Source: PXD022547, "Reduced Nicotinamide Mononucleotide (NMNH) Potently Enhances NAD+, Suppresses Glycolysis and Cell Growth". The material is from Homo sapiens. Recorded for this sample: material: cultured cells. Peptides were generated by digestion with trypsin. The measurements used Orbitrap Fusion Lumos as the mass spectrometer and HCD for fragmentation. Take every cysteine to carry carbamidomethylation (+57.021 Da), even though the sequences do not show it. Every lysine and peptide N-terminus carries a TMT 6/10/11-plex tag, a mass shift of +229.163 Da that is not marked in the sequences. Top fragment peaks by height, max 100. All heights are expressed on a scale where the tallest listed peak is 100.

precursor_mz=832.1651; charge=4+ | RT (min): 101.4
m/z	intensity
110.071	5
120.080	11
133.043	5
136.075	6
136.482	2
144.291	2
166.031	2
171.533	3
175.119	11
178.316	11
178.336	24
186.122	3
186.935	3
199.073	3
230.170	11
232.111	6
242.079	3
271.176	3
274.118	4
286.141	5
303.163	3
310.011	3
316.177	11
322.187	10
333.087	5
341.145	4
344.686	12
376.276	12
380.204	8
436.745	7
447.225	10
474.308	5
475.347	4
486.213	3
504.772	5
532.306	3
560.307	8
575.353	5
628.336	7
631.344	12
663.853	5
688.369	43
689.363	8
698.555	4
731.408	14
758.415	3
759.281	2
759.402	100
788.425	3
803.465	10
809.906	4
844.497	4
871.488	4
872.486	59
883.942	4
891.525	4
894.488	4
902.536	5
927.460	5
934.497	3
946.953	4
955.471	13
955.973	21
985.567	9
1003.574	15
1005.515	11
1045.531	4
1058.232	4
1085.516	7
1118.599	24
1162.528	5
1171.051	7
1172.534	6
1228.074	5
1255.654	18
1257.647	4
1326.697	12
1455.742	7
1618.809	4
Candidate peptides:
1. GCLAGALLGDCVGSFYEAHDTVDLTSVLR, probability 0.99
Modifications: only the fixed ones
Molecular formula: C141[13C]4H230N37[15N]O47S2
Precursor error: -0.3 ppm
Explained intensity: 68%
Source protein: ADP-ribosylhydrolase ARH3 (ADPRS, Q9NX46)
Location: 25-53
Protein's organism: Homo sapiens
Fragment assignments: 175.119 = y1, 474.308 = y4, 575.353 = y5, 803.465 = y7, 902.536 = y8, 1003.574 = y9, 1118.599 = y10, 1255.654 = y11, 628.336 = y11²⁺, 1326.697 = y12, 663.853 = y12²⁺, 1455.742 = y13, 1618.809 = y14, 809.906 = y14²⁺, 955.471 = y17²⁺, 1171.051 = y21²⁺, 447.225 = b2, 560.307 = b3, 631.344 = b4, 688.369 = b5, 759.402 = b6, 872.486 = b7, 985.567 = b8, 271.176 = y2-NH3, 946.953 = y17-NH3²⁺, 1162.528 = y21-NH3²⁺, 532.306 = a3, 731.408 = a6, 844.497 = a7, 286.141 = int LGD, 333.087 = int GDC, 110.071 = H immonium, 120.080 = F immonium, 133.043 = C(cam) immonium, 136.075 = Y immonium, 230.170 = intact tag, 955.973 = y17²⁺+i